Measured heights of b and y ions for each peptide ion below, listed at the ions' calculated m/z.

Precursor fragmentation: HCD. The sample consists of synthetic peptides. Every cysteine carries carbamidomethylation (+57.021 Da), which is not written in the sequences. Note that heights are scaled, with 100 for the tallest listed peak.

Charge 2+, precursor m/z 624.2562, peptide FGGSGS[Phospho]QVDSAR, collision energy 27
175.119	23 <y1>
205.097	61 <b2>
246.156	16 <y2>
262.119	47 <b3>
333.188	67 <y3>
349.151	30 <b4>
406.172	10 <b5>
448.215	100 <y4>
493.701	9 <y9^2+>
522.211	44 <y10^2+>
547.283	77 <y5>
550.722	43 <y11^2+>
675.342	37 <y6>
842.340	23 <y7>
899.362	27 <y8>
915.324	6 <b9>
986.394	20 <y9>
1043.415	18 <y10>
1100.437	25 <y11>

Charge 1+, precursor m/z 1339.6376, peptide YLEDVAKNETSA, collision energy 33
277.155	58 <b2>
406.197	22 <b3>
521.220	100 <y5>
620.293	29 <b5>
649.315	64 <y6>
691.330	15 <b6>
720.352	39 <y7>
819.421	14 <y8>
933.468	29 <b8>
934.448	6 <y9>
1062.510	22 <b9>

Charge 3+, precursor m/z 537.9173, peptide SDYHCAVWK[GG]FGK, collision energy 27
147.113	15 <y1>
203.066	8 <b2>
204.134	18 <y2>
297.174	2 <y4^2+>
332.113	2 <b5^2+>
351.203	62 <y3>
367.632	17 <b6^2+>
390.214	35 <y5^2+>
417.166	5 <b7^2+>
439.748	2 <y6^2+>
503.188	8 <b4>
510.206	8 <b8^2+>
593.341	68 <y4>
623.811	8 <y9^2+>
631.275	16 <b9^2+>
663.219	8 <b5>
705.343	24 <y10^2+>
734.256	72 <b6>
762.856	11 <y11^2+>
779.420	100 <y5>
833.325	65 <b7>
878.488	9 <y6>
949.525	2 <y7>
1019.404	10 <b8>
1109.556	3 <y8>

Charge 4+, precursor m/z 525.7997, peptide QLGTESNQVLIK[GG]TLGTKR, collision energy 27
175.119	3 <y1>
242.150	5 <b2>
338.211	1 <y6^2+>
381.912	4 <y9^3+>
404.262	1 <y3>
414.935	2 <y10^3+>
459.280	14 <y7^2+>
461.283	9 <y4>
495.635	1 <y12^3+>
515.822	31 <y8^2+>
524.646	3 <y13^3+>
529.262	5 <b5>
567.660	2 <y14^3+>
572.364	100 <y9^2+>
574.367	3 <y5>
601.343	3 <y15^3+>
616.294	2 <b6>
621.898	43 <y10^2+>
675.415	8 <y6>
685.928	10 <y11^2+>
730.337	4 <b7>
742.949	3 <y12^2+>
786.465	6 <y13^2+>
850.986	4 <y14^2+>
858.395	6 <b8>
917.553	5 <y7>
957.464	1 <b9>
1030.637	2 <y8>

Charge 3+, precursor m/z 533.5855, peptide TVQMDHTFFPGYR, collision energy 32
175.119	29 <y1>
201.123	99 <b2>
246.632	18 <y4^2+>
320.166	1 <y5^2+>
329.182	6 <b3>
338.182	2 <y2>
395.204	14 <y3>
407.182	2 <b7^2+>
492.257	100 <y4>
512.754	15 <y8^2+>
570.267	7 <y9^2+>
635.787	14 <y10^2+>
639.325	37 <y5>
699.817	27 <y11^2+>
712.308	2 <b6>
749.351	7 <y12^2+>
786.393	38 <y6>
813.356	2 <b7>
887.441	37 <y7>
1024.500	13 <y8>
1139.527	11 <y9>
1270.567	2 <y10>

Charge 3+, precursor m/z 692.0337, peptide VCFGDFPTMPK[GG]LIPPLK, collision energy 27
147.113	8 <y1>
260.106	60 <b2>
260.197	2 <y2>
357.250	5 <y3>
407.175	5 <b3>
454.302	83 <y4>
510.334	100 <y8^2+>
567.386	10 <y5>
575.854	18 <y9^2+>
579.223	6 <b5>
674.905	44 <y11^2+>
680.471	6 <y6>
726.292	16 <b6>
748.439	18 <y12^2+>
805.952	4 <y13^2+>
834.463	21 <y14^2+>
907.997	65 <y15^2+>
922.608	2 <y7>
924.392	7 <b8>
988.013	11 <y16^2+>
1019.661	54 <y8>
1055.432	8 <b9>
1150.702	8 <y9>
1251.749	4 <y10>
1348.802	19 <y11>

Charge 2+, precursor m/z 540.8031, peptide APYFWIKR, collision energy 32
169.097	33 <b2>
175.119	19 <y1>
301.692	3 <y4^2+>
303.214	8 <y2>
332.160	12 <b3>
375.227	8 <y5^2+>
416.298	16 <y3>
456.758	16 <y6^2+>
479.229	5 <b4>
505.285	100 <y7^2+>
602.377	57 <y4>
665.308	2 <b5>
749.446	82 <y5>
778.392	1 <b6>
912.509	73 <y6>
1009.562	8 <y7>

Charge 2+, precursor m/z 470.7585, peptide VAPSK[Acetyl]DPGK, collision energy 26
147.113	2 <y1>
171.113	15 <b2>
204.134	1 <y2>
301.187	45 <y3>
385.706	100 <y7^2+>
421.224	7 <y8^2+>
586.320	2 <y5>
673.352	6 <y6>
770.404	38 <y7>
841.441	2 <y8>

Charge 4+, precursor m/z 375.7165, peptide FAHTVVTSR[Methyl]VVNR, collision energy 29
175.119	11 <y1>
289.162	2 <y2>
356.172	11 <b3>
372.727	19 <y6^2+>
388.230	5 <y3>
423.251	100 <y7^2+>
427.918	10 <y11^3+>
451.597	7 <y12^3+>
457.219	13 <b4>
472.785	80 <y8^2+>
487.299	8 <y4>
507.280	2 <b9^2+>
522.320	27 <y9^2+>
556.288	7 <b5>
572.844	69 <y10^2+>

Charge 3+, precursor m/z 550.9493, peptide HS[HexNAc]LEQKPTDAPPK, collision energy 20
244.166	2 <y2>
341.218	6 <y3>
363.195	10 <y7^2+>
412.255	51 <y4>
427.243	1 <y8^2+>
491.272	8 <y9^2+>
620.296	56 <b9^2+>
655.815	5 <b10^2+>
670.304	4 <b4>
704.341	6 <b11^2+>
725.383	100 <y7>
757.391	3 <y12^2+>

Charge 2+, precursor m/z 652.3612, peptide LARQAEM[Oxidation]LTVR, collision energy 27
175.119	100 <y1>
185.128	13 <b2>
274.187	16 <y2>
341.230	46 <b3>
375.235	7 <y3>
488.319	8 <y4>
515.771	17 <b9^2+>
560.301	9 <y9^2+>
635.354	68 <y5>
669.368	62 <b6>
764.397	12 <y6>
816.403	8 <b7>
835.434	17 <y7>
929.487	13 <b8>
963.493	41 <y8>
1030.535	15 <b9>
1129.603	32 <b10>

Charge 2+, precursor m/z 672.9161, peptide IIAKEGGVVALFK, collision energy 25
147.113	13 <y1>
227.175	31 <b2>
294.181	25 <y2>
298.213	13 <b3>
407.265	7 <y3>
426.307	7 <b4>
434.269	3 <b9^2+>
469.787	11 <b10^2+>
478.302	9 <y4>
524.313	34 <y10^2+>
526.329	4 <b11^2+>
555.350	17 <b5>
559.832	100 <y11^2+>
577.371	6 <y5>
612.372	3 <b6>
616.374	26 <y12^2+>
669.393	2 <b7>
676.439	2 <y6>
733.461	7 <y7>
768.461	4 <b8>
790.482	41 <y8>
867.530	6 <b9>
919.525	63 <y9>
938.567	11 <b10>
1047.620	18 <y10>
1051.651	16 <b11>
1118.657	42 <y11>
1198.719	6 <b12>

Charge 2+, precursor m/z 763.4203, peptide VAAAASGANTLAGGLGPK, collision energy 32
147.113	3 <y1>
171.113	49 <b2>
242.150	85 <b3>
244.166	9 <y2>
301.187	30 <y3>
313.187	45 <b4>
384.224	11 <b5>
414.271	10 <y4>
471.293	14 <y5>
528.314	43 <y6>
571.812	2 <y13^2+>
599.351	49 <y7>
607.330	1 <y14^2+>
642.849	1 <y15^2+>
712.435	26 <y8>
813.483	24 <y9>
927.526	45 <y10>
998.563	24 <y11>
1055.584	69 <y12>
1142.616	100 <y13>
1213.654	54 <y14>
1284.691	13 <y15>
1355.728	8 <y16>